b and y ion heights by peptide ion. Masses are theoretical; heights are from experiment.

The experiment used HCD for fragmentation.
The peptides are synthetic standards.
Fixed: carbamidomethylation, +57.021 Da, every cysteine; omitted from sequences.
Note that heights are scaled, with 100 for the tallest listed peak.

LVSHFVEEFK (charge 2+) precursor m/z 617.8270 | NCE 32
147.113=51 <y1>
213.160=35 <b2>
294.181=72 <y2>
300.192=6 <b3>
342.197=4 <b6^2+>
423.224=10 <y3>
437.251=13 <b4>
468.235=48 <y7^2+>
471.240=13 <b8^2+>
511.751=100 <y8^2+>
552.266=20 <y4>
561.285=30 <y9^2+>
584.319=19 <b5>
651.335=28 <y5>
683.388=12 <b6>
798.403=66 <y6>
812.430=13 <b7>
935.462=20 <y7>
941.473=25 <b8>
1022.494=65 <y8>
1088.541=5 <b9>
1121.563=5 <y9>

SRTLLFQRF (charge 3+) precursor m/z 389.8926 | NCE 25
166.086=5 <y1>
225.627=1 <y3^2+>
229.640=1 <b4^2+>
244.140=2 <b2>
286.182=1 <b5^2+>
299.161=14 <y4^2+>
322.187=7 <y2>
345.188=13 <b3>
355.703=2 <y5^2+>
359.716=1 <b6^2+>
450.246=68 <y3>
458.272=94 <b4>
501.796=2 <b8^2+>
540.819=1 <y8^2+>
571.356=54 <b5>
597.314=100 <y4>
710.398=8 <y5>
718.425=2 <b6>

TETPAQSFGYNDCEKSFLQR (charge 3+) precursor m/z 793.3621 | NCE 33
175.119=21 <y1>
231.098=100 <b2>
303.178=12 <y2>
332.145=20 <b3>
389.732=2 <y6^2+>
416.262=11 <y3>
500.235=2 <b5>
534.269=10 <y8^2+>
563.330=14 <y4>
591.782=5 <y9^2+>
648.804=12 <y10^2+>
650.362=45 <y5>
730.335=10 <y11^2+>
758.846=48 <y12^2+>
778.457=19 <y6>
832.380=38 <y13^2+>
875.896=62 <y14^2+>
907.500=10 <y7>
939.926=29 <y15^2+>
975.444=36 <y16^2+>
1023.971=46 <y17^2+>
1067.530=21 <y8>
1074.494=11 <y18^2+>
1182.557=13 <y9>
1296.600=17 <y10>
1459.663=4 <y11>
1516.685=20 <y12>
1663.753=5 <y13>
1750.785=6 <y14>

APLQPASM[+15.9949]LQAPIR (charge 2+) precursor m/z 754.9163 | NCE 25
169.097=9 <b2>
175.119=2 <y1>
282.181=10 <b3>
385.256=8 <y3>
410.240=50 <b4>
456.293=4 <y4>
507.293=1 <b5>
550.300=20 <y10^2+>
578.330=3 <b6>
584.352=3 <y5>
614.329=8 <y11^2+>
665.362=1 <b7>
670.871=2 <y12^2+>
697.436=3 <y6>
719.398=16 <y13^2+>
812.397=1 <b8>
844.471=2 <y7>
925.481=1 <b9>
931.503=5 <y8>
1002.540=5 <y9>
1053.540=2 <b10>
1099.593=100 <y10>
1124.577=3 <b11>
1227.651=6 <y11>
1340.735=6 <y12>

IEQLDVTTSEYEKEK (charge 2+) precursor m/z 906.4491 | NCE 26
147.113=8 <y1>
243.134=27 <b2>
276.155=10 <y2>
371.193=92 <b3>
404.250=19 <y3>
484.277=17 <b4>
533.293=9 <y4>
557.767=1 <y9^2+>
599.304=35 <b5>
607.301=1 <y10^2+>
664.814=5 <y11^2+>
696.356=16 <y5>
698.372=22 <b6>
721.357=12 <y12^2+>
785.386=87 <y13^2+>
799.420=7 <b7>
825.399=10 <y6>
833.396=1 <b14^2+>
849.907=37 <y14^2+>
900.467=2 <b8>
912.431=27 <y7>
1013.479=36 <y8>
1114.526=100 <y9>
1116.542=2 <b10>
1213.595=43 <y10>
1328.622=71 <y11>
1408.648=2 <b12>
1441.706=32 <y12>
1569.764=7 <y13>
1665.785=2 <b14>

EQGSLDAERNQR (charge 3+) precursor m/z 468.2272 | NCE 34
175.119=6 <y1>
258.108=1 <b2>
287.164=9 <y4^2+>
303.178=1 <y2>
351.686=2 <y5^2+>
387.204=49 <y6^2+>
417.220=3 <y3>
444.718=41 <y7^2+>
501.260=28 <y8^2+>
544.776=16 <y9^2+>
573.286=100 <y10^2+>
637.316=2 <y11^2+>
773.401=1 <y6>
888.428=1 <y7>
1100.497=1 <b10>

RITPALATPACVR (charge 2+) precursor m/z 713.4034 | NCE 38
175.119=100 <y1>
274.187=6 <y2>
539.330=8 <b5>
602.308=28 <y5>
652.414=10 <b6>
703.356=11 <y6>
774.393=34 <y7>
824.499=28 <b8>
887.477=10 <y8>
1055.567=52 <y10>
1156.614=8 <y11>
1269.698=12 <y12>

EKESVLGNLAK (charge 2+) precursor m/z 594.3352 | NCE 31
147.113=19 <y1>
218.150=21 <y2>
258.145=12 <b2>
331.234=11 <y3>
387.187=27 <b3>
445.277=7 <y4>
474.219=3 <b4>
502.298=60 <y5>
529.814=28 <y10^2+>
573.288=5 <b5>
615.382=78 <y6>
686.372=4 <b6>
714.451=26 <y7>
801.483=82 <y8>
857.436=5 <b8>
930.525=100 <y9>
970.520=4 <b9>
1041.557=3 <b10>

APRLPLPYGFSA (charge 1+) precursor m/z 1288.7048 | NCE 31
325.198=71 <b3>
438.282=40 <b4>
641.293=100 <y6>
648.419=24 <b6>
851.430=24 <y8>
1217.668=14 <y11>

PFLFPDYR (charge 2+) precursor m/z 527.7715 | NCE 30
175.119=4 <y1>
245.128=80 <b2>
275.635=1 <y4^2+>
338.182=100 <y2>
349.169=1 <y5^2+>
358.213=41 <b3>
453.209=2 <y3>
479.245=1 <y7^2+>
505.281=7 <b4>
550.262=46 <y4>
697.330=56 <y5>
717.361=3 <b6>
810.414=91 <y6>
957.483=48 <y7>

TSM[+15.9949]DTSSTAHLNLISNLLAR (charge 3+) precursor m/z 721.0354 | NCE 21
175.119=5 <y1>
189.087=40 <b2>
246.156=9 <y2>
336.122=14 <b3>
359.240=6 <y3>
451.149=24 <b4>
472.324=3 <y4>
518.206=7 <b10^2+>
552.197=20 <b5>
563.851=2 <y10^2+>
574.748=10 <b11^2+>
586.367=10 <y5>
631.770=16 <b12^2+>
632.380=9 <y11^2+>
639.229=4 <b6>
667.899=11 <y12^2+>
673.399=57 <y6>
688.312=44 <b13^2+>
718.423=17 <y13^2+>
744.854=20 <b14^2+>
761.939=39 <y14^2+>
786.483=31 <y7>
788.370=4 <b15^2+>
805.455=86 <y15^2+>
855.979=57 <y16^2+>
899.567=9 <y8>
901.933=4 <b17^2+>
913.492=100 <y17^2+>
958.475=4 <b18^2+>
987.010=72 <y18^2+>
1013.610=10 <y9>
1030.526=4 <y19^2+>
1126.694=5 <y10>

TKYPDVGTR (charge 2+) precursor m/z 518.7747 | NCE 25
175.119=4 <y1>
230.150=65 <b2>
393.213=44 <b3>
404.203=8 <y7^2+>
432.257=11 <y4>
468.251=10 <y8^2+>
547.283=4 <y5>
605.293=10 <b5>
644.336=100 <y6>
807.400=90 <y7>